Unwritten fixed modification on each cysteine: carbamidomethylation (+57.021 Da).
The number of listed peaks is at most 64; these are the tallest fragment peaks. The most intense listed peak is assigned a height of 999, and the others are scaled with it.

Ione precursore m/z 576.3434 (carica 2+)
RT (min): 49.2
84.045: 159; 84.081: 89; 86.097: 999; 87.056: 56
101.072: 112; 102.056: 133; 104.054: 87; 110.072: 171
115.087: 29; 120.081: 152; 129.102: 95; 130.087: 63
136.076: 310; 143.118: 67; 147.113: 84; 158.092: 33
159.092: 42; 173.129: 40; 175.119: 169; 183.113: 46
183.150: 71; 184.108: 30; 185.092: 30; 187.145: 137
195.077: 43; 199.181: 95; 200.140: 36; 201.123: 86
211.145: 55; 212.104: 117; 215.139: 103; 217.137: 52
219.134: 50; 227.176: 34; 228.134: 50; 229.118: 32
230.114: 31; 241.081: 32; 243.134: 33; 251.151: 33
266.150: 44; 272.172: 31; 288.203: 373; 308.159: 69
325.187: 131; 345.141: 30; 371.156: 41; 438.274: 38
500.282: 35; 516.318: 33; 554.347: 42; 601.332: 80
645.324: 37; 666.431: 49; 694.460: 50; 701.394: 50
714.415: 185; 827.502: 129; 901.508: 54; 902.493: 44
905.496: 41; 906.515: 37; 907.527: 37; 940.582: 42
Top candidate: NPLIITPDLR
How sure: 0.99
Modifications: none
Formula: C52H90N14O15
Monoisotopic mass: 1150.6710 Da
Matched intensity: 54%
Bond coverage: 7 of 9
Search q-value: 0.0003
Measured neutral mass: 1150.672 Da
Order taken from the database: N1-P2, P7-D8
Fragment ions:
84.045: 159 "?"; 84.081: 89 "?"; 86.097: 999 "imm L/I"; 87.056: 56 "a1+"
101.072: 112 "?"; 102.056: 133 "?"; 104.054: 87 "?"; 110.072: 171 "?"
115.087: 29 "?"; 120.081: 152 "?"; 129.102: 95 "?"; 130.087: 63 "?"
136.076: 310 "?"; 143.118: 67 "?"; 147.113: 84 "?"; 158.092: 33 "y1-NH3+"
159.092: 42 "?"; 173.129: 40 "?"; 175.119: 169 "y1+"; 183.113: 46 "?"
183.150: 71 "int(PL-CO)"; 184.108: 30 "a2+"; 185.092: 30 "?"; 187.145: 137 "int(IT-CO)"
195.077: 43 "b2-NH3+"; 199.181: 95 "int(LI-CO)"; 200.140: 36 "?"; 201.123: 86 "int(DL-CO)"
211.145: 55 "int(PL)"; 212.104: 117 "b2+"; 215.139: 103 "int(IT)"; 217.137: 52 "?"
219.134: 50 "?"; 227.176: 34 "int(LI)"; 228.134: 50 "?"; 229.118: 32 "int(DL)"
230.114: 31 "?"; 241.081: 32 "?"; 243.134: 33 "?"; 251.151: 33 "?"
266.150: 44 "?"; 272.172: 31 "?"; 288.203: 373 "y2+"; 308.159: 69 "b3-NH3+"
325.187: 131 "b3+"; 345.141: 30 "?"; 371.156: 41 "?"; 438.274: 38 "b4+"
500.282: 35 "y4+"; 516.318: 33 "?"; 554.347: 42 "?"; 601.332: 80 "y5+"
645.324: 37 "?"; 666.431: 49 "?"; 694.460: 50 "?"; 701.394: 50 "?"
714.415: 185 "y6+"; 827.502: 129 "y7+"; 901.508: 54 "?"; 902.493: 44 "?"
905.496: 41 "?"; 906.515: 37 "?"; 907.527: 37 "?"; 940.582: 42 "y8+"

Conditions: The protein sample was treated with trypsin for digestion. Fragmented using HCD.